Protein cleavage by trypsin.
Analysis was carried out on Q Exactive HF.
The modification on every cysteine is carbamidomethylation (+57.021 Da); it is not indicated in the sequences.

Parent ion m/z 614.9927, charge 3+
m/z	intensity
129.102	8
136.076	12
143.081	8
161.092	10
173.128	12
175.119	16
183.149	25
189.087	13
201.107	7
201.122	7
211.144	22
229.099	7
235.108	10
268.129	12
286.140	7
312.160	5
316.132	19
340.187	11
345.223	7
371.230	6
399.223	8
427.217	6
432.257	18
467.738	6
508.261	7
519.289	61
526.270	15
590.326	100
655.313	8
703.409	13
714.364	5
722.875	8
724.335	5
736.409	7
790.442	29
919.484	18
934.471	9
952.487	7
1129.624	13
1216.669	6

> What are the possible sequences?
* STPLPMSPLESLASSAVR - firm

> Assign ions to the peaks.
y6 at 590.326, y5 at 519.289, y8 at 790.442, int PL-CO at 183.149, int PL at 211.144, int PMS at 316.132, y4 at 432.257, y9 at 919.484, y1 at 175.119, int PLPMS at 526.270, y7 at 703.409, b2 at 189.087, y11 at 1129.624, int SL-CO at 173.128, b3-H2O at 268.129, int PLE at 340.187, a2 at 161.092, b4 at 399.223, int PMSPLE at 655.313, y14++ at 722.875, int PM at 229.099, b3 at 286.140, int PM-CO at 201.107, int SL at 201.122, y3 at 345.223, a4 at 371.230, int SPLE at 427.217, y14-NH3++ at 714.364

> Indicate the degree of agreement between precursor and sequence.
The m/z should be 614.9925 in theory, so the error is +0.3 ppm.

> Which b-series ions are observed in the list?
b2, b3 and b4.

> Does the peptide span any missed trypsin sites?
None.

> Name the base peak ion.
The peak at m/z 590.326 is the ion y6, which here means the last 6 residues (ASSAVR), charge 1+.